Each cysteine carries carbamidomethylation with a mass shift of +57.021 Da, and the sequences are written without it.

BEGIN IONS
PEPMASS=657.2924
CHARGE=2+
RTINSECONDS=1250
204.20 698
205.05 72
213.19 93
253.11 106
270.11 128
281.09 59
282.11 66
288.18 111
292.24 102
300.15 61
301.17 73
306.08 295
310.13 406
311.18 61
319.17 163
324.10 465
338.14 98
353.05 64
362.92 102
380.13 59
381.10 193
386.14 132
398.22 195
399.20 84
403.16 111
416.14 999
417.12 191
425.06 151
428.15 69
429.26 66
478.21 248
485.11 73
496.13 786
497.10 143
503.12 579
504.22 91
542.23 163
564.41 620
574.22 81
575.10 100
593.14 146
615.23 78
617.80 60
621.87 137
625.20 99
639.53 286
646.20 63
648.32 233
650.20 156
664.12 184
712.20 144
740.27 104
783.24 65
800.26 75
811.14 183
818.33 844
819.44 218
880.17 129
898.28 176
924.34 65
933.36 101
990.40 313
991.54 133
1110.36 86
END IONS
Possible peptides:
1. ADHGDPAFSPDGK [confident]
Molecular formula: C56H80N16O21 | Theoretical neutral mass: 1312.5684 Da | Precursor mass error: +1.4 ppm | Cleavages seen: 11 of 12 | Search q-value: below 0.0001 | Taxon: Bacillus subtilis | Measured neutral mass: 1312.570 Da | Order not fixed by the main ion series: G12-K13
Fragment matches: 416.14: y4, 818.33: y8, 496.13: b5, 204.20: y2, 564.41: y11²⁺, 503.12: y5, 324.10: b3, 990.40: y10, 306.08: b3-H2O, 648.32: parent-H2O²⁺, 819.44: y8+i, 398.22: y4-H2O, 381.10: b4, 417.12: y4+i, 664.12: b7, 811.14: b8, 898.28: b9, 319.17: y3, 650.20: y6, 593.14: b6, 497.10: b5+i, 621.87: y12²⁺, 991.54: y10+i, 933.36: y9, 504.22: y5+i, 1110.36: b11, 800.26: y8-H2O, 301.17: y3-H2O, 485.11: y5-H2O, 783.24: a8, 353.05: a4, 646.20: b7-H2O

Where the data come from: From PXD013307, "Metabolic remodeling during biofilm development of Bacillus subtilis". Source organism: Bacillus subtilis subsp. subtilis NCIB 3610 = ATCC 6051 = DSM 10. The sample: strain: NCIB 3610; material: pellicle biofilm cells; time: 28 h. The proteins had been digested by trypsin. The experiment used HCD for fragmentation. The fragment scans are low resolution (about ±0.5 m/z).